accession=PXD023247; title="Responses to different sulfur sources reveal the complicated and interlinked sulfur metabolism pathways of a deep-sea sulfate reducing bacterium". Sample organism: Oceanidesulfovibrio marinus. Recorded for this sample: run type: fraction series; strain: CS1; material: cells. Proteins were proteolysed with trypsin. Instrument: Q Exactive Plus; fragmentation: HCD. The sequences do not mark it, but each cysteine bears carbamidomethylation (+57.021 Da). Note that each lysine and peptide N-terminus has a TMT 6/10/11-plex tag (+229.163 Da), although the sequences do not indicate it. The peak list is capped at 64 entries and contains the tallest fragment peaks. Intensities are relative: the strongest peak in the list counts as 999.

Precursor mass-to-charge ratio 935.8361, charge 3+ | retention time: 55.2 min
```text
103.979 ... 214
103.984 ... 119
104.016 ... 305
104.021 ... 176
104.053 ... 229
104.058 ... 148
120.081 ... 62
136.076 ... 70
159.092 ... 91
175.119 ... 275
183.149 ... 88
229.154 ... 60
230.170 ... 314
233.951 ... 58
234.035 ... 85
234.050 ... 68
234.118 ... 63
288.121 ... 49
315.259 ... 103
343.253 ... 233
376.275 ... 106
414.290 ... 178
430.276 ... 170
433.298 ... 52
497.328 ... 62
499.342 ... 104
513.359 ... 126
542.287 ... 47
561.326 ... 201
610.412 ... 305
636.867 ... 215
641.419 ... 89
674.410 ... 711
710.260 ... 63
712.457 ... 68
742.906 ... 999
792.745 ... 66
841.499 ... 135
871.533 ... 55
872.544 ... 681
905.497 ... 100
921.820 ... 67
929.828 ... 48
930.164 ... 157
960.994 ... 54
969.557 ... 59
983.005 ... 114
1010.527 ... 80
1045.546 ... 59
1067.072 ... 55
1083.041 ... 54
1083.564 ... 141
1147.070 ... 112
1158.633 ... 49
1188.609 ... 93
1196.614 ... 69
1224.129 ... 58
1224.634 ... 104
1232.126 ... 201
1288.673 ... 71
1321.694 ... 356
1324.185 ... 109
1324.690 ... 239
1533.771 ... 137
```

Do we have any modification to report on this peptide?
No reportable modification.

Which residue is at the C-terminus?
The residue is arginine (R).

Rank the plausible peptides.
- LAVQAEQFRPDYLCVLNEALAR - 0.99

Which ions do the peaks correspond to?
{"175.119": "y1", "430.276": "y4", "1045.546": "y9", "1158.633": "y10", "1321.694": "y11", "1533.771": "y13", "983.005": "y16^2", "1083.041": "y18^2", "1147.070": "y19^2", "1196.614": "y20^2", "1232.126": "y21^2", "343.253": "b1", "414.290": "b2", "513.359": "b3", "641.419": "b4", "712.457": "b5", "841.499": "b6", "969.557": "b7", "636.867": "b9^2", "742.906": "b11^2", "960.994": "b14^2", "1010.527": "b15^2", "1067.072": "b16^2", "1188.609": "b18^2", "1224.129": "b19^2", "542.287": "y5-17", "315.259": "a1", "929.828": "precursor-18^3", "930.164": "precursor-17^3", "120.081": "immonium F", "136.076": "immonium Y", "230.170": "intact tag", "1224.634": "b19^2 M+1"}

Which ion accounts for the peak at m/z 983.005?
m/z 983.005 is due to y16^2, that is, the last 16 residues (QFRPDYLCVLNEALAR), charge 2+.

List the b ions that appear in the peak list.
b1, b2, b3, b4, b5, b6, b7, b9, b11, b14, b15, b16, b18 and b19.